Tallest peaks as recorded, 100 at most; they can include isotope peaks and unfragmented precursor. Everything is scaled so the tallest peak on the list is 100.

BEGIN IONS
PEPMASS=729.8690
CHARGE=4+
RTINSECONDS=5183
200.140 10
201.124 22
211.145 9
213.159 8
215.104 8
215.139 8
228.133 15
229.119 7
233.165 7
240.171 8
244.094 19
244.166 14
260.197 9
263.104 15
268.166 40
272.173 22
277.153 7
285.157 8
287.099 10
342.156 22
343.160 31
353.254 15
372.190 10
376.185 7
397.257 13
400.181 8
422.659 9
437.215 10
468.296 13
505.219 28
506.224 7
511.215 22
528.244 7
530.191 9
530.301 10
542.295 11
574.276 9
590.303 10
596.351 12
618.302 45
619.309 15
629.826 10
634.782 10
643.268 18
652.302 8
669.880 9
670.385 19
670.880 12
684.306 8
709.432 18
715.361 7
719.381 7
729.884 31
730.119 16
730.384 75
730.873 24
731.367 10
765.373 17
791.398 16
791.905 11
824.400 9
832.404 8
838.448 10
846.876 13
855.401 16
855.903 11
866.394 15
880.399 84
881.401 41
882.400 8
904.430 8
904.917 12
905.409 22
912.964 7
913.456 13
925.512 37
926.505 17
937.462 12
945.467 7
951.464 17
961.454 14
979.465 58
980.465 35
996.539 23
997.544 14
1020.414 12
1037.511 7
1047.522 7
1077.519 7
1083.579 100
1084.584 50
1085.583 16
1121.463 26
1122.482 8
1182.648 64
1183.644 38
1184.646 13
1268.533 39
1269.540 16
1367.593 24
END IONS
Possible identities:
#1 GHFYIFDVLDQDGNIVSASEIQAHLK, 99%
Mods: none
Elemental formula: C132H198N34O41
Calculated monoisotopic mass: 2915.4454 Da
Bond coverage: 16 of 25
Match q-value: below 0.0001
Protein match: Carnitine O-palmitoyltransferase 2, mitochondrial (CPT2, Q2KJB7)
Residues: 249-274
Organism: Bos taurus
Annotated peaks: 260.197 is y2, 285.157 is internal GNI, 287.099 is internal DGN, 342.156 is b3, 376.185 is internal IFD, 397.257 is y3, 400.181 is internal DGNI, 468.296 is y4, 505.219 is b4, 506.224 is b4+i, 542.295 is y10(2+), 596.351 is y5, 618.302 is b5, 619.309 is b5+i, 709.432 is y6, 765.373 is b6, 880.399 is b7, 881.401 is b7+i, 882.400 is b7+2i, 912.964 is y17(2+), 925.512 is y8, 961.454 is b8-H2O, 979.465 is b8, 980.465 is b8+i, 996.539 is y9, 997.544 is y9+i, 1083.579 is y10, 1084.584 is y10+i, 1085.583 is y10+2i, 1182.648 is y11, 1183.644 is y11+i, 1184.646 is y11+2i

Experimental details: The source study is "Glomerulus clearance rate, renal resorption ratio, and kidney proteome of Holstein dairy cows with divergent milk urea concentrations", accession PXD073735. The sample was obtained from Bos taurus. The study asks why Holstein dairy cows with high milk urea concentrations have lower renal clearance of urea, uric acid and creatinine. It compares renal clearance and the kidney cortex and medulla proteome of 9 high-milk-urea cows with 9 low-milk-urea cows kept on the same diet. Conditions of this sample: strain: German Holstein; material: kidney cortex and medulla; medium: total mixed ration, 15% crude protein. The digestion used trypsin. Instrument for these spectra: Q Exactive HF.